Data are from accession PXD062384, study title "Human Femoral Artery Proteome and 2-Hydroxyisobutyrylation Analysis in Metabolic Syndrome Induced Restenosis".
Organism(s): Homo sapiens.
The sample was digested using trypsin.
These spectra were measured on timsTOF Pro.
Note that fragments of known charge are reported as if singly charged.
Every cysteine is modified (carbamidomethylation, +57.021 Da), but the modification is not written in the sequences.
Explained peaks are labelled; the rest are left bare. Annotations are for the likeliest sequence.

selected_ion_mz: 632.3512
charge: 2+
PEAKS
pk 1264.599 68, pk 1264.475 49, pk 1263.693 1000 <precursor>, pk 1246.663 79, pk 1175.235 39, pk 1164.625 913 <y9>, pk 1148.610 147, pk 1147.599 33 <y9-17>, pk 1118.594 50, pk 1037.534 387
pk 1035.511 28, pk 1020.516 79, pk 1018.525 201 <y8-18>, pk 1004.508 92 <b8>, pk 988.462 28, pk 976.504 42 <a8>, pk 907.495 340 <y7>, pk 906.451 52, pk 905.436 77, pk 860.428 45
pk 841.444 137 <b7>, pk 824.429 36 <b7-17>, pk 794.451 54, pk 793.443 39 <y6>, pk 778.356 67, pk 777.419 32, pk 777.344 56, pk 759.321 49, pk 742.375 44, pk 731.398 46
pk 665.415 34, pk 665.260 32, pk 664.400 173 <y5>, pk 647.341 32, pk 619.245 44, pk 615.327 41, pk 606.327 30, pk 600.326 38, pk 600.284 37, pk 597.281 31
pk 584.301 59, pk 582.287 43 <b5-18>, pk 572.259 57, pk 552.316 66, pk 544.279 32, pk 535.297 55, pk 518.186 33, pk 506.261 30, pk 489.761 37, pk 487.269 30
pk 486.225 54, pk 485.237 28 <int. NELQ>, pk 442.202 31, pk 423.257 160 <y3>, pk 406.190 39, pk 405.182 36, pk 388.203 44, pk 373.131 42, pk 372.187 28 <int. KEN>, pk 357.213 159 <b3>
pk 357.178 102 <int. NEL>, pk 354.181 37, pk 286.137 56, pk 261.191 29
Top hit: VKENELQYLK
ID confidence: 99%
Mods: none
Elemental formula: C57H94N14O18
Calculated monoisotopic mass: 1262.6871 Da
Precursor error: +0.6 ppm
Intensity explained: 58%
Bonds covered: 6 of 9
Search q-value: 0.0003
Protein's organism: Homo sapiens
Measured neutral mass: 1262.688 Da